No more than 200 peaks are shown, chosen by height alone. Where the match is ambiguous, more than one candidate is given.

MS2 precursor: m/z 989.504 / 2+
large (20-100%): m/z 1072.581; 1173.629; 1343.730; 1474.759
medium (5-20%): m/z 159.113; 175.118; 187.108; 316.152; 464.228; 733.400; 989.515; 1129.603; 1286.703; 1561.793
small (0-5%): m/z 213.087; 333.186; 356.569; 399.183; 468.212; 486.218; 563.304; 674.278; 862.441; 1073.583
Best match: SVETSMGLTPLEGLVMGTR
Confidence: almost certain, 99%
Mods: none
Monoisotopic mass: 1976.9911 Da
Cleavages seen: 14 of 18
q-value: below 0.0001
Measured neutral mass: 1976.993 Da
Labelled peaks: 175.12 y1 +R, 333.19 y3 +GT, 464.23 y4 +M, 563.30 y5 +V, 733.40 y7 +GL, 862.44 y8 +E, 1072.58 y10 +PL, 1173.63 y11 +T, 1286.70 y12 +L, 1343.73 y13 +G, 1474.76 y14 +M, 1561.79 y15 +S, 187.11 b2 +SV, 316.15 b3 +E, 399.18 b4-H2O, 486.22 b5-H2O, 674.28 b7-H2O, 159.11 a2, 1073.58 y10 isotope

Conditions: The analysed material came from Microbacterium sp. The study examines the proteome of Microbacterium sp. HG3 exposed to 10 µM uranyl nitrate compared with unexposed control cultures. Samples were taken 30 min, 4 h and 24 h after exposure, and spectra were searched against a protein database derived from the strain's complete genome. Sample details: strain: HG3. Proteins were subjected to digestion with trypsin. Note that the instrument was Q Exactive HF.